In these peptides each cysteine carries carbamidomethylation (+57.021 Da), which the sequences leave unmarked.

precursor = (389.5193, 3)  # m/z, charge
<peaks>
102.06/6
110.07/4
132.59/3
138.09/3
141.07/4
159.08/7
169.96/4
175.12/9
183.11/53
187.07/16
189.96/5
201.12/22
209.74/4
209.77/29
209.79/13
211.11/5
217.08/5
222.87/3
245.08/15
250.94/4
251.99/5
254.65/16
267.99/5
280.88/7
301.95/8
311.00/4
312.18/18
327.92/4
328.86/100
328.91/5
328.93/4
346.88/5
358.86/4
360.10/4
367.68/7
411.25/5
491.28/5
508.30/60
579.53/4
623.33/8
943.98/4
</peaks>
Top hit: EVADEDPVHR
Confidence: 99%
Modified residues: none | Calculated mass: 1165.5364 Da | Precursor mass error: -0.3 ppm | Explained intensity: 33% | Bond coverage: 5 of 9 | From protein: UBP1-associated protein 2A (UBA2A, Q9LES2) | Location: 131-140 | Taxon: Arabidopsis thaliana | Order not fixed by the main ion series: E1-E5
Annotated peaks: 508.30: y(4); 201.12: a(2); 312.18: y(2); 254.65: y(4)++; 175.12: y(1); 623.33: y(5); 367.68: y(6)-H2O++; 102.06: a(1); 211.11: b(2)-H2O; 411.25: y(3); 360.10: internal DED; 110.07: imm. H

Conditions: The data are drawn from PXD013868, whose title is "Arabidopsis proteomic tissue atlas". This sample is of Arabidopsis thaliana origin. Conditions of this sample: strain: Columbia-0; genotype: wild type. Digestion: trypsin. Data were collected with HCD fragmentation on Q Exactive HF.